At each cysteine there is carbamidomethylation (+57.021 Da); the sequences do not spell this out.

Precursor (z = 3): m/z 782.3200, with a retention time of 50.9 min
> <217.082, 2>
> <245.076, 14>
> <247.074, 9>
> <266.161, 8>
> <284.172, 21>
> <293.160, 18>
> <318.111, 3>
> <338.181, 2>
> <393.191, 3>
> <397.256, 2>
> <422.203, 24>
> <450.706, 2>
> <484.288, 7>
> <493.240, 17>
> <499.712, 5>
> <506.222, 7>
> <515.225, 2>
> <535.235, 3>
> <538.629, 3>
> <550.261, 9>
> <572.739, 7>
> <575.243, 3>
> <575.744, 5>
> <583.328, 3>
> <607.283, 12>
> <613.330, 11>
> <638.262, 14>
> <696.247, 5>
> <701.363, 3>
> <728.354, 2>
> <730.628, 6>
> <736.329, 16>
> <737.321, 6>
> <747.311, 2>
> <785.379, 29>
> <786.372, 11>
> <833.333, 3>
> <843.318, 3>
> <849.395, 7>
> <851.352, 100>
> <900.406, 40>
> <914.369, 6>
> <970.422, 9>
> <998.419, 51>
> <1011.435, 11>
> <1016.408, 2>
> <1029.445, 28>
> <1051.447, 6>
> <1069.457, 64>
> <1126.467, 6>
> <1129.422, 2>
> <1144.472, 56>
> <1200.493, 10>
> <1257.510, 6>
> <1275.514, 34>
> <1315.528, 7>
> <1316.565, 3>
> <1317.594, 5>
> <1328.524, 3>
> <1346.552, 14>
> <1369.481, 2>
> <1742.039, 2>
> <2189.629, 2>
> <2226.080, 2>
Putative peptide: (carb)-LHEAGGEDFAMDEDGDESIHK
Confidence in the match: strong, 90%
Other candidates: none in contention
Molecular formula: C96H141N27O40S
Source protein: RNA-binding protein 8A (RBM8A, Q9Y5S9)
Taxon: Homo sapiens
Explained peaks: y2 284.172 | y3 397.256 | y4 484.288 | y5 613.330 | y6 728.354 | y7 785.379 | y7^2 393.191 | y8 900.406 | y8^2 450.706 | y9 1029.445 | y9^2 515.225 | y10 1144.472 | y10^2 572.739 | y11 1275.514 | y11^2 638.262 | y12 1346.552 | y13^2 747.311 | b7 737.321 | y9-H2O 1011.435 | y9-H2O^2 506.222 | y10-H2O 1126.467 | y11-H2O 1257.510 | a2 266.161 | internal ES 217.082 | internal ED 245.076 | internal MD 247.074 | internal AMD 318.111 | internal SIH 338.181

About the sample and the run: Organism of origin: Homo sapiens. Sample details: material: exosomes (extracellular vesicles) from AML blasts; clinical group: acute myeloid leukemia; method: LC-MS/MS, Q Exactive. The experiment used HCD for fragmentation.